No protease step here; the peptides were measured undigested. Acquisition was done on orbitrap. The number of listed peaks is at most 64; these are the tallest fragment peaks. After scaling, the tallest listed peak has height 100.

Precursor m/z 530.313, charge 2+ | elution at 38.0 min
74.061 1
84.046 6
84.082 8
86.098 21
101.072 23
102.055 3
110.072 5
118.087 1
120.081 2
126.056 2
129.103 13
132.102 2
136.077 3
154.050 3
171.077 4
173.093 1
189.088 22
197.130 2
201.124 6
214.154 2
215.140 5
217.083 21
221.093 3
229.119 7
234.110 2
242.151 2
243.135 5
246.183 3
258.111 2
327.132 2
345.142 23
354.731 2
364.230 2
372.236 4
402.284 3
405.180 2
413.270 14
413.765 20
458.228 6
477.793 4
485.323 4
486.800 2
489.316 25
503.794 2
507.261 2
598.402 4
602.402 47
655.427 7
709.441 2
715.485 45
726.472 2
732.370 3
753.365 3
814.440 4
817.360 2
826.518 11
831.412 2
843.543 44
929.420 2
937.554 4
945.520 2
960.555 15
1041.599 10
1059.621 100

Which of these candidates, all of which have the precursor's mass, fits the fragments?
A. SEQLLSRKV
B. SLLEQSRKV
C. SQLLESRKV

Which one? A, SEQLLSRKV.

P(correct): 99%
Assigned peaks:
- 1059.62: precursor
- 602.40: y5
- 715.49: y6
- 843.54: y7
- 489.32: y4
- 345.14: b3
- 101.07: imm(Q)
- 189.09: a2
- 86.10: imm(L/I)
- 217.08: b2
- 413.77: y7-NH3^2
- 413.27: y7-H2O^2
- 826.52: y7-NH3
- 84.08: imm(K-NH3)
- 201.12: int LS
- 458.23: b4
- 84.05: imm(E-H2O)
- 372.24: int SRK
- 814.44: b7
- 477.79: y8-H2O^2
- 485.32: int LSRK
- 402.28: y3
- 102.06: imm(E)
- 246.18: y2
- 214.15: int QL-CO
- 242.15: int QL
- 486.80: y8^2
- 258.11: int EQ
- 327.13: b3-H2O
- 118.09: y1